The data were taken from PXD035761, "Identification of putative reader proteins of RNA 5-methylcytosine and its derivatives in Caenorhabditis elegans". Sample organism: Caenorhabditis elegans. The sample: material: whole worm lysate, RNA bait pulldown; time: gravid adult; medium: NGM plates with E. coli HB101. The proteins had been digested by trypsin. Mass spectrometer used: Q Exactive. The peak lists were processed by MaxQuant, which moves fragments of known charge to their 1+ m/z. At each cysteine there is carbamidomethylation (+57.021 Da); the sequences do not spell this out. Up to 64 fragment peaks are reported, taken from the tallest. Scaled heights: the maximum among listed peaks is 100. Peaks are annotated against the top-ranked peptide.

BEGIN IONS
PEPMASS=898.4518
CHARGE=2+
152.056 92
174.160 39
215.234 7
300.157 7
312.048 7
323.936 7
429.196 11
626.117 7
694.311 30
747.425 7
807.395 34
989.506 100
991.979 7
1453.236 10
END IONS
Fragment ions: b3 = 300.157, b4 = 429.196, b6 = 694.311, b7 = 807.395, y8 = 989.506
Putative peptide: (+42.01)-SAVEQHIPNDQFLQK [very likely, 90%]
Mods: acetylation on the N-terminus; Molecular formula: C79H122N22O26; Calculated mass: 1794.8901 Da; Error: -0.6 ppm; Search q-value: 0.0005; Order not shown by the fragments: S1-V3, Q5-H6, P8-K15